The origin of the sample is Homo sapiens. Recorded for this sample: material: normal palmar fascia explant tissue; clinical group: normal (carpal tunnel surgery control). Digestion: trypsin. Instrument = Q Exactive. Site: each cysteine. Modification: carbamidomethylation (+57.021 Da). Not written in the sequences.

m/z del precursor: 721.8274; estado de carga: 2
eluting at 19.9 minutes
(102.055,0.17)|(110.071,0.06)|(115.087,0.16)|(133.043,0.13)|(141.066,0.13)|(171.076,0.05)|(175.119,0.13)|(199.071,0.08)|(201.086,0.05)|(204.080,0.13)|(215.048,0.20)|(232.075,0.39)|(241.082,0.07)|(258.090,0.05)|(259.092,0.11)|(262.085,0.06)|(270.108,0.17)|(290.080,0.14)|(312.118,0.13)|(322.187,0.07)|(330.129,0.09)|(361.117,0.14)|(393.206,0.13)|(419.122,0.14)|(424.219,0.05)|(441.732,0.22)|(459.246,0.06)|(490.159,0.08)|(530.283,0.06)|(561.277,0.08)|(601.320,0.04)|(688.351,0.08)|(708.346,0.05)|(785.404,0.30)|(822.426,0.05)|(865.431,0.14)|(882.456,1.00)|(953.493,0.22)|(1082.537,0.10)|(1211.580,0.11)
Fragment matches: y1 (175.119), y2 (322.187), y3 (459.246), y4 (530.283), y5 (601.320), y6 (688.351), y7 (785.404), y7++ (393.206), y8 (882.456), y8++ (441.732), y9 (953.493), y10 (1082.537), y11 (1211.580), b2 (232.075), b3 (361.117), b4 (490.159), y8-NH3 (865.431), a2 (204.080), internal EA (201.086), internal EE-H2O (241.082), internal EE (259.092), internal CE-CO (262.085), internal CE (290.080), internal EEA-H2O (312.118), internal EEA (330.129), internal CEE (419.122), internal PPSAA (424.219), internal PPSAAH (561.277), imm(E) (102.055), imm(H) (110.071), imm(C(cam)) (133.043)
Sequences that fit:
#1 ACEEAPPSAAHFR: 99%
Molecular formula: C61H91N19O20S | Monoisotopic mass: 1441.6408 Da | Precursor error: -0.4 ppm | Matched intensity: 83% | Cleavages seen: 11 of 12 | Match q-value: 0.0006 | Protein: Cartilage intermediate layer protein 1 (CILP, O75339) | Measured neutral mass: 1441.640 Da | Stretches of unproven order: A1-C2